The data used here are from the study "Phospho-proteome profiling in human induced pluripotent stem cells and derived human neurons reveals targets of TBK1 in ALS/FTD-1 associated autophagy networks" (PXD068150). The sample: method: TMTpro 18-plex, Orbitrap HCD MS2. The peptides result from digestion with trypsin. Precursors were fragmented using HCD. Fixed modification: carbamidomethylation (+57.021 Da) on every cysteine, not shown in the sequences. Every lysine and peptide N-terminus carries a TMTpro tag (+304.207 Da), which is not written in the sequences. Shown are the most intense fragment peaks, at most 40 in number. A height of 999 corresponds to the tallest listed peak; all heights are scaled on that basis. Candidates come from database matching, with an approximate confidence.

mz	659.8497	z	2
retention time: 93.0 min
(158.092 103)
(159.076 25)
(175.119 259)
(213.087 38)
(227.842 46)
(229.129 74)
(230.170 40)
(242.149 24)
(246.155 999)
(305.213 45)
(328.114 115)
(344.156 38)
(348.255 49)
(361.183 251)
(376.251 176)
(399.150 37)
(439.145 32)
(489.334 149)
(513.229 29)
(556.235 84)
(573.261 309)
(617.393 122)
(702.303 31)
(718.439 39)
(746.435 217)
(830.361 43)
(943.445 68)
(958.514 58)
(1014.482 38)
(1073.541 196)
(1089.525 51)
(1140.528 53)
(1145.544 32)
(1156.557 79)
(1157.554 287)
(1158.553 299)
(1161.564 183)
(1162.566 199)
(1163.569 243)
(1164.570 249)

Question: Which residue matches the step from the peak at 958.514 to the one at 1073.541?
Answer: The interval measures 115.027 and matches aspartate (D), residue mass 115.027.

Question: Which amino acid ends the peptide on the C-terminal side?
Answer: Arginine (R)

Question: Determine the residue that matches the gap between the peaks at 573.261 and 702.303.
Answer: For a gap of 129.042, the match is glutamate (E), with residue mass 129.043.

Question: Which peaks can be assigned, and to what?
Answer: 246.155 (y2); 573.261 (y5); 175.119 (y1); 361.183 (y3); 746.435 (b4); 1073.541 (b7); 376.251 (b1); 489.334 (b2); 617.393 (b3); 328.114 (internal-PDD); 158.092 (y1-NH3); 556.235 (y5-NH3); 229.129 (y2-NH3); 943.445 (y8); 958.514 (b6); 348.255 (a1); 305.213 (cleaved tag); 830.361 (y7); 718.439 (a4); 344.156 (y3-NH3); 213.087 (internal-PD); 399.150 (internal-PDDA); 702.303 (y6); 242.149 (internal-IQ)

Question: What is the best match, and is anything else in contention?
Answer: AIQEPDDAR [secure]

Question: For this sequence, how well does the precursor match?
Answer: The expected m/z is 659.8497, making the error -0.1 ppm.